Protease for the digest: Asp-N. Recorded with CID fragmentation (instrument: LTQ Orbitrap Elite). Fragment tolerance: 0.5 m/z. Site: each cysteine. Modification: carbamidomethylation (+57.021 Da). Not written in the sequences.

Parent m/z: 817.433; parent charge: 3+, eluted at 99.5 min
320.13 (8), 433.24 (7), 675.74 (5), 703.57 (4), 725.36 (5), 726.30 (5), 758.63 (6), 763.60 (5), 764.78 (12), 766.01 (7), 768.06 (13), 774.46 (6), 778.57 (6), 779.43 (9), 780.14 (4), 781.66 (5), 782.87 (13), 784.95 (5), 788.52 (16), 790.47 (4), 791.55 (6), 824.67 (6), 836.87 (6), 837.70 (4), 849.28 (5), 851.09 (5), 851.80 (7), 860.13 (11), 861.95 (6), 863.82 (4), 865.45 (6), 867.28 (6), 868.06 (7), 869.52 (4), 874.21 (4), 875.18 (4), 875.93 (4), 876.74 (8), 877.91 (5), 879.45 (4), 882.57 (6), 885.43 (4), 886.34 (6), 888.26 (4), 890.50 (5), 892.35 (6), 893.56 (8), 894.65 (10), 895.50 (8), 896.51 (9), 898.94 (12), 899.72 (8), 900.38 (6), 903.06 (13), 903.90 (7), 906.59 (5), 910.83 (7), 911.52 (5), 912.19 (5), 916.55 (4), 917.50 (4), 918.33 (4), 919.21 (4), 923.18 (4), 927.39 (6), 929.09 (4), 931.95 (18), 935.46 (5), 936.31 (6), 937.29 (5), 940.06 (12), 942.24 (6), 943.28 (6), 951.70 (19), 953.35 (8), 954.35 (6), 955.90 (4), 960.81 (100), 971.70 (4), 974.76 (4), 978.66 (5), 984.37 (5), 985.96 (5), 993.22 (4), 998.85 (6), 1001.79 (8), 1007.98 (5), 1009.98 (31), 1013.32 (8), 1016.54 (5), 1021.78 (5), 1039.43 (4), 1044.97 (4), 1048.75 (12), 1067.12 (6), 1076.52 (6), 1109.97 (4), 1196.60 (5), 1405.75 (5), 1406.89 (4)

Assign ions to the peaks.
1405.75 = y12 | 903.06 = y16^2+ | 931.95 = y17^2+ | 1009.98 = y19^2+ | 779.43 = y22^3+ | 320.13 = b3 | 433.24 = b4 | 917.50 = b10 | 1406.89 = y12 isotope

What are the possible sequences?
{"DGFLVGGASLKPEFHNIVNVHSL": "99%"}